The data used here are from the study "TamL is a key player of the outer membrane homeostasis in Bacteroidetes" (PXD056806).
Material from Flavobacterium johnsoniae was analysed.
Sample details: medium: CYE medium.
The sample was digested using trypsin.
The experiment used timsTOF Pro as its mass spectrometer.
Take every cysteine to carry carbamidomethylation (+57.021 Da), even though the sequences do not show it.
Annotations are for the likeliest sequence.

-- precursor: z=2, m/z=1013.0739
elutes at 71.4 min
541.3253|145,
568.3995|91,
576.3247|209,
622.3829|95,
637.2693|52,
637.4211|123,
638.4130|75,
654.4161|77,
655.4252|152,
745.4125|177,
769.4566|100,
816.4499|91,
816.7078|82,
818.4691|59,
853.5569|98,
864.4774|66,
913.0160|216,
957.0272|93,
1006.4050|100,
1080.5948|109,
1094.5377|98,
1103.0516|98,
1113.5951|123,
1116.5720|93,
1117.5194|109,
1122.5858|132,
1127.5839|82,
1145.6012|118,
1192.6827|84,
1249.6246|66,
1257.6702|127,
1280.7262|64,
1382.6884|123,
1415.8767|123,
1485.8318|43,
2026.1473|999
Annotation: y6 745.4125, y7 +A 816.4499, y11 1257.6702, y16^2+ 913.0160, b5 541.3253, b6 +L 654.4161, b12 1280.7262, y10-17 1127.5839
Match: ISVIQLNLNDVAENNLKK (high, 90%)
PTMs: none
Bond coverage: 6 of 17
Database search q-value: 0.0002
Protein: N-carbamoylputrescine amidase (SAMN05444388_104168, A0A1M5MG52)
Protein's organism: Flavobacterium johnsoniae
Precursor neutral mass: 2024.133 Da